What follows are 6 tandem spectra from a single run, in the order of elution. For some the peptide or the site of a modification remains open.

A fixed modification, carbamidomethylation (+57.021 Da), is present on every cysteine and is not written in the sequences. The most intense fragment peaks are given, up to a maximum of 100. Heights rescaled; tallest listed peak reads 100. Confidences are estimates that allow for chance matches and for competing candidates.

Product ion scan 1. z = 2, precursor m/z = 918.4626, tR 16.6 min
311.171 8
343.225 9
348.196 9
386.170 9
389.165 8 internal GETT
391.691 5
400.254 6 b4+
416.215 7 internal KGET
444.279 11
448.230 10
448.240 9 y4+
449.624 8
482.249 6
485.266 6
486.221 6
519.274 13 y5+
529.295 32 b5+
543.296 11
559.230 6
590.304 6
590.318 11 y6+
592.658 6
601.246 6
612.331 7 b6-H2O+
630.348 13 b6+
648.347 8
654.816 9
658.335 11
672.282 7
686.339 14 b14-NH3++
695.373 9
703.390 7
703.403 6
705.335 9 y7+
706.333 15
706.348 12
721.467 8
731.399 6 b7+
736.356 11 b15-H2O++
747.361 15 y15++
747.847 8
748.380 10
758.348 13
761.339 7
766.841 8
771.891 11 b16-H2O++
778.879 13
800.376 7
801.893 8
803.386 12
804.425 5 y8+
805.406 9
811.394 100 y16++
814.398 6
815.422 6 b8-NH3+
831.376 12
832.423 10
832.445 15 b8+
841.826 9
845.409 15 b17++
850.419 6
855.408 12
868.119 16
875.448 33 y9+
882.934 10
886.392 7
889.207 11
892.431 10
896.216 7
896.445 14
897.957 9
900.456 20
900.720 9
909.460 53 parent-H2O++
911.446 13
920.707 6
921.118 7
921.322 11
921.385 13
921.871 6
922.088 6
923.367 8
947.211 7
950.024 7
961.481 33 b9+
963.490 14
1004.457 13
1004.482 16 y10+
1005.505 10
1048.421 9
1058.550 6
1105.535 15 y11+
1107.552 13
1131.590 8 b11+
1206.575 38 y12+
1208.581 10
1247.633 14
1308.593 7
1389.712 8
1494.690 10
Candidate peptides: {"TLKGETTTEAVDAATAEK": "confident, 99%"}
Modified residues: none | Calculated mass: 1834.9160 Da | Matched intensity: 43% | Species: Streptococcus sp.

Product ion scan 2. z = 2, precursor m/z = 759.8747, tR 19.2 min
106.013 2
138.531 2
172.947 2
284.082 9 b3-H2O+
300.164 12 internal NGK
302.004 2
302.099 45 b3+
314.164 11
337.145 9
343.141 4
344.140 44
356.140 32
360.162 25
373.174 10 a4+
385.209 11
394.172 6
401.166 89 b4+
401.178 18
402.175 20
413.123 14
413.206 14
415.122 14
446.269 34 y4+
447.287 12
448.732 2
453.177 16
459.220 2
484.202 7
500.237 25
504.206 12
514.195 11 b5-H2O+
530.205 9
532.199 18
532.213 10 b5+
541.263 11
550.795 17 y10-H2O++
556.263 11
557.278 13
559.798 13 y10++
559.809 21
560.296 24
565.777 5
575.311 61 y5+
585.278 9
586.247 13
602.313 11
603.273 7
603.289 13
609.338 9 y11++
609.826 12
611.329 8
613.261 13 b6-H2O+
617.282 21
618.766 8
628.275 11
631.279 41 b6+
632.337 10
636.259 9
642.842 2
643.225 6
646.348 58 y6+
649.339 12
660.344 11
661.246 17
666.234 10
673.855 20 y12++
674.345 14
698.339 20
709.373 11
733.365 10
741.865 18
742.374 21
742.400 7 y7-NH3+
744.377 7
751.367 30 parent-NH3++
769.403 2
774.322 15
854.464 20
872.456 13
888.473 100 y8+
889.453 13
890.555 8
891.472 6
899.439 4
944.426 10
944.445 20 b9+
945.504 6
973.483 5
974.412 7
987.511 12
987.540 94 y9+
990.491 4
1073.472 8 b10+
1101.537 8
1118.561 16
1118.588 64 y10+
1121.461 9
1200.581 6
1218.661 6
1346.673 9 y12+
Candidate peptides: {"GDEVMVELAENGKK": "confident, 99%"}
Modified residues: none | Calculated mass: 1517.7396 Da | Matched intensity: 47% | Species: Homo sapiens

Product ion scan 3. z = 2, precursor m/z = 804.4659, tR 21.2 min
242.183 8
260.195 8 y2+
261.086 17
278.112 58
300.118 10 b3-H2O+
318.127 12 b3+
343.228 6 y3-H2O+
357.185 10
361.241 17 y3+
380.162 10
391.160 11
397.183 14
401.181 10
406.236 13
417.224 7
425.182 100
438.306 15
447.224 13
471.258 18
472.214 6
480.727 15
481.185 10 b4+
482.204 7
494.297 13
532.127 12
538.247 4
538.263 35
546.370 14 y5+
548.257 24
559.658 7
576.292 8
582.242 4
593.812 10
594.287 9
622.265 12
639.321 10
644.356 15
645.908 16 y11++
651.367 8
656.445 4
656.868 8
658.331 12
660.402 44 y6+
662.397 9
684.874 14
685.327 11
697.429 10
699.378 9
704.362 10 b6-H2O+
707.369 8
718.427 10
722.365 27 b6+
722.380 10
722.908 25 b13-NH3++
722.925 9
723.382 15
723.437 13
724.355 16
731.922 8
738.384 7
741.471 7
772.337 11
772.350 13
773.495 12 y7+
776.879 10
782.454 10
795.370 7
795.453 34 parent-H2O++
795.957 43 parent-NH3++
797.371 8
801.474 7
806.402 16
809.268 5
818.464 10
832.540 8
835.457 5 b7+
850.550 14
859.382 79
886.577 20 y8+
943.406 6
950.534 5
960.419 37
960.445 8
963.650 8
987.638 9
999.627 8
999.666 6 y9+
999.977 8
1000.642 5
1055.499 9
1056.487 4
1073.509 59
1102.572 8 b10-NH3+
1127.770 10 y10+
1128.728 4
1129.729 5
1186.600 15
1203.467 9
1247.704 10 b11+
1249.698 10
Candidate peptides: {"TDTYKLILNGKTLK": "confident, 99%"}
Modified residues: none | Calculated mass: 1606.9294 Da | Matched intensity: 24% | Species: Streptococcus sp.

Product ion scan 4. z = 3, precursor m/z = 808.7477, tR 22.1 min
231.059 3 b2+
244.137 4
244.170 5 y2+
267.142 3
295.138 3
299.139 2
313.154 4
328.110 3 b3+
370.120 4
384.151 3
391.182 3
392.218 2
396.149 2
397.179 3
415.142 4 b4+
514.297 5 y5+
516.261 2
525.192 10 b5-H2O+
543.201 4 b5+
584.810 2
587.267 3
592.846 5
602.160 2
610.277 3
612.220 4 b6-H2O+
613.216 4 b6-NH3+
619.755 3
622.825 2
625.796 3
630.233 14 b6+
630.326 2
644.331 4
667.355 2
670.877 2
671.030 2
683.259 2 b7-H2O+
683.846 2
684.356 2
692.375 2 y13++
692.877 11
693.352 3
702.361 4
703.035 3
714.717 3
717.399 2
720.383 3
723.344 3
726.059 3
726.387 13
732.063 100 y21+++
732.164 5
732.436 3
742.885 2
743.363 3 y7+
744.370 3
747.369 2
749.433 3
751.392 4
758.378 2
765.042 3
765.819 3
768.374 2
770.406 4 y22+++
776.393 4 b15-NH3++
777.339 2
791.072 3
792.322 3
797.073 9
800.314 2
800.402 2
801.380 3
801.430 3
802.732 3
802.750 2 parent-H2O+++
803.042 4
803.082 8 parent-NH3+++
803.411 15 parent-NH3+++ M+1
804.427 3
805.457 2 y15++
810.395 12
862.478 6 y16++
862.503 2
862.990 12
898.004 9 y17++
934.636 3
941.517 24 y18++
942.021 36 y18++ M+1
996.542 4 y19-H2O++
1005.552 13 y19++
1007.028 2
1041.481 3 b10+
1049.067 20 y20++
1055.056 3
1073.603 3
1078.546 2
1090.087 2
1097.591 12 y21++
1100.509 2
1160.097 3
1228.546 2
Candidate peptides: {"DDPSQSANLLAEAKKLNDAQAPK": "confident, 99%"}
Modified residues: none | Calculated mass: 2423.2292 Da | Matched intensity: 57% | Species: Staphylococcus aureus

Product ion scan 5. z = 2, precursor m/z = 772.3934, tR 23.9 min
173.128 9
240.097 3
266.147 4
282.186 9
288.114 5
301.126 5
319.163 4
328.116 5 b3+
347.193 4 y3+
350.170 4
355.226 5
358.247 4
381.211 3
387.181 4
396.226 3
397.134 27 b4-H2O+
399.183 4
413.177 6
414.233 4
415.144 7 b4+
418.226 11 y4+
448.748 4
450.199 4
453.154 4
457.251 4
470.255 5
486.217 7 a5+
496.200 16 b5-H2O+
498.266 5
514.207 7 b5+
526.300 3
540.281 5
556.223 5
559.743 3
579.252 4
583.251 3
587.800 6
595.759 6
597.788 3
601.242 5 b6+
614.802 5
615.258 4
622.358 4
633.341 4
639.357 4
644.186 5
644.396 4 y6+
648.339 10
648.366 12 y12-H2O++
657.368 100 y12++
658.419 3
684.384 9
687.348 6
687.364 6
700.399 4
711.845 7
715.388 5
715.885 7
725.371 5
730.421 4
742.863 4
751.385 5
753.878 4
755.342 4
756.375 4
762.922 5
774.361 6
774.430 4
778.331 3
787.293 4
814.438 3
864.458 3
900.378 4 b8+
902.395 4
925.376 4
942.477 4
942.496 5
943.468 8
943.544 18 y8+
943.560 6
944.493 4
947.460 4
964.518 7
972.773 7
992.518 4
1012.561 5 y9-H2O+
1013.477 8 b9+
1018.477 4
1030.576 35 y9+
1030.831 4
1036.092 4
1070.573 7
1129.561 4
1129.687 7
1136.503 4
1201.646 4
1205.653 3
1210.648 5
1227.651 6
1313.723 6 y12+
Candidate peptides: {"DDPSVSK[Acetyl]EILAEAK": "confident, 99%"}
Modified residues: acetylation on K7 | Calculated mass: 1542.7777 Da | Matched intensity: 42% | Species: Staphylococcus aureus

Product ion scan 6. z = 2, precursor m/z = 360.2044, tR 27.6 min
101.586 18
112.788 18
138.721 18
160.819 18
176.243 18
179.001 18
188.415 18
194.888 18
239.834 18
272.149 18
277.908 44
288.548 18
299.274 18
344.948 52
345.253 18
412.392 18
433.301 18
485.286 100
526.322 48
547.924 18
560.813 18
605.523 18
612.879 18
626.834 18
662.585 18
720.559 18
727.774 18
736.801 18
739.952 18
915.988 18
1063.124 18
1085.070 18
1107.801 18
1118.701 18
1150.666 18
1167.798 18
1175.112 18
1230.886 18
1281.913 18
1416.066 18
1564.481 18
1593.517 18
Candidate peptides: not identified

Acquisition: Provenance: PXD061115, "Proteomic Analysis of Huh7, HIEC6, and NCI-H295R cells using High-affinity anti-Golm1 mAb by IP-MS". Sample organism: Homo sapiens. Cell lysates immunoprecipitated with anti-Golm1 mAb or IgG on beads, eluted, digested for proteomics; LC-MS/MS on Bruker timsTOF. The sample: strain: NCI-H295R; treatment: anti-Golm1 (GP73) antibody pull-down; extract: immunoprecipitation. The protease used was trypsin. Which instrument? Bruker Daltonics timsTOF series.